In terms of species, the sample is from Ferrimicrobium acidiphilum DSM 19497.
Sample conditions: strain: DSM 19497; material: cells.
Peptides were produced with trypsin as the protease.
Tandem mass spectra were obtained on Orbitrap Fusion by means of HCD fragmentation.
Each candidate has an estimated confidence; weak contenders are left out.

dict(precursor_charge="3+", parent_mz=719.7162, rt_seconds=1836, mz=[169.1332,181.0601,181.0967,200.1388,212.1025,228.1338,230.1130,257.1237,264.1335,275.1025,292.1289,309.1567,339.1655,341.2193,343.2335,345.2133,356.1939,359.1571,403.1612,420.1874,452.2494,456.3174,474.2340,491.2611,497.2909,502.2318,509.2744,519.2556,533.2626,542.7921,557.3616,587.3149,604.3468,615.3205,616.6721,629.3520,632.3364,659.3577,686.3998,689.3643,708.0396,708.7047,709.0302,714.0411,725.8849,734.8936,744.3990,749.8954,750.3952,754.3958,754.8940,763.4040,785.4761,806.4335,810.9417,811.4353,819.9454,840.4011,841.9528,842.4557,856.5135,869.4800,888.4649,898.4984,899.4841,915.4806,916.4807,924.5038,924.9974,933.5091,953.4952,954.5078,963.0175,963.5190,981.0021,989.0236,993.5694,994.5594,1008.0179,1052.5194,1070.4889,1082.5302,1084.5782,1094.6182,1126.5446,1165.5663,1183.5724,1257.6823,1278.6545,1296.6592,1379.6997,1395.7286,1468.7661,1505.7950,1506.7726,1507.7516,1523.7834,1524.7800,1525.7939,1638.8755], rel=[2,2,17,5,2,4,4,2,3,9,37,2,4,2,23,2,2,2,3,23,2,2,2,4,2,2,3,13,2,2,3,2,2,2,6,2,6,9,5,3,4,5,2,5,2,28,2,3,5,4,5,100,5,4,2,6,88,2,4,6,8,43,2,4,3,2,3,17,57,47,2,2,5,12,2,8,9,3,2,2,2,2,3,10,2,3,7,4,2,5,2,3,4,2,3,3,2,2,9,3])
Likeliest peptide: YQQVLGPNYTHAVETLPVK
Confidence: firm, 99%
Modified residues: none
Molecular formula: C99H153N25O29
Theoretical neutral mass: 2156.1266 Da
Mass error: +0.1 ppm
Backbone bonds with an ion: 13 of 18
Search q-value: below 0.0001
Organism: Ferrimicrobium acidiphilum
Neutral mass: 2156.127 Da
Labelled peaks:
m/z 200.1388: int(QV-CO)
m/z 212.1025: int(PN)
m/z 228.1338: int(QV)
m/z 257.1237: int(QQ)
m/z 264.1335: a2
m/z 275.1025: b2-NH3
m/z 292.1289: b2
m/z 341.2193: int(QVL)
m/z 343.2335: y3
m/z 356.1939: int(QQV)
m/z 403.1612: b3-NH3
m/z 420.1874: b3
m/z 456.3174: y4
m/z 491.2611: a4
m/z 497.2909: y9^2+
m/z 502.2318: b4-NH3
m/z 519.2556: b4
m/z 557.3616: y5
m/z 604.3468: a5
m/z 632.3364: b5
m/z 689.3643: b6
m/z 714.0411: precursor-NH3^3+
m/z 725.8849: y13-H2O^2+
m/z 734.8936: y13^2+
m/z 754.3958: y14-H2O^2+
m/z 754.8940: y14-NH3^2+
m/z 763.4040: y14^2+
m/z 785.4761: y7
m/z 810.9417: y15-H2O^2+
m/z 811.4353: y15-NH3^2+
m/z 819.9454: y15^2+
m/z 856.5135: y8
m/z 869.4800: y16^2+
m/z 924.5038: y17-H2O^2+
m/z 924.9974: y17-NH3^2+
m/z 933.5091: y17^2+
m/z 989.0236: y18-NH3^2+
m/z 993.5694: y9
m/z 1094.6182: y10
m/z 1257.6823: y11
m/z 1468.7661: y13
m/z 1525.7939: y14
m/z 1638.8755: y15